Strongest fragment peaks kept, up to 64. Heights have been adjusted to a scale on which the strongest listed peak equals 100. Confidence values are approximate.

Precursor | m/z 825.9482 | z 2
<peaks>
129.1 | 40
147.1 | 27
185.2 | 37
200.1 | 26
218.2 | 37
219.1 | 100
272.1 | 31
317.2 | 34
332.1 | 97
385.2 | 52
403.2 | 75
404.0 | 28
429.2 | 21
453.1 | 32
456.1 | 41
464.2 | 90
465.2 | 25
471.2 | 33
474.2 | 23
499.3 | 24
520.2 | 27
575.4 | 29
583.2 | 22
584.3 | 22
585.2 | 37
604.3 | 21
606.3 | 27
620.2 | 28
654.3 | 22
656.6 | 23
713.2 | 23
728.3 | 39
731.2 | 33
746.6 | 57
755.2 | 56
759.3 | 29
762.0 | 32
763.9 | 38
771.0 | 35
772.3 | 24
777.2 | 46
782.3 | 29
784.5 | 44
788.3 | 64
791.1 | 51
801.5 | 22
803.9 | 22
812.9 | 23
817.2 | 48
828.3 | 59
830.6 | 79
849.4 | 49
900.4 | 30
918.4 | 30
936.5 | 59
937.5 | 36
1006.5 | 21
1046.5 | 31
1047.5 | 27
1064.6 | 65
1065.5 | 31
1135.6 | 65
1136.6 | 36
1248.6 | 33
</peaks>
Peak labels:
129.1	y1-H2O
147.1	y1
200.1	y2-H2O
218.2	y2
219.1	b2
317.2	y3
332.1	b3
385.2	b4-H2O
403.2	b4
404.0	b4+i
464.2	y4
465.2	y4+i
499.3	b5-NH3
782.3	y16^2
817.2	prec-H2O^2
849.4	y9
918.4	y10-H2O
936.5	y10
937.5	y10+i
1064.6	y11
1065.5	y11+i
1135.6	y12
1136.6	y12+i
1248.6	y13
Matches:
- SMIALAQSGGTGIFVAK	99%
Mods: none; Molecular formula: C73H123N19O22S; Theoretical neutral mass: 1649.8811 Da; Taxon: Trichodesmium erythraeum; Observed mass: 1649.882 Da; Order not fixed by the main ion series: G9-I13

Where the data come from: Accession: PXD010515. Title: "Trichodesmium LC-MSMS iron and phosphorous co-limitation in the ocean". The sample originates from Trichodesmium erythraeum IMS101. The sample: strain: IMS101. Digested with trypsin. Analysis was carried out on Orbitrap Fusion. The fragment scans are low resolution (about ±0.5 m/z).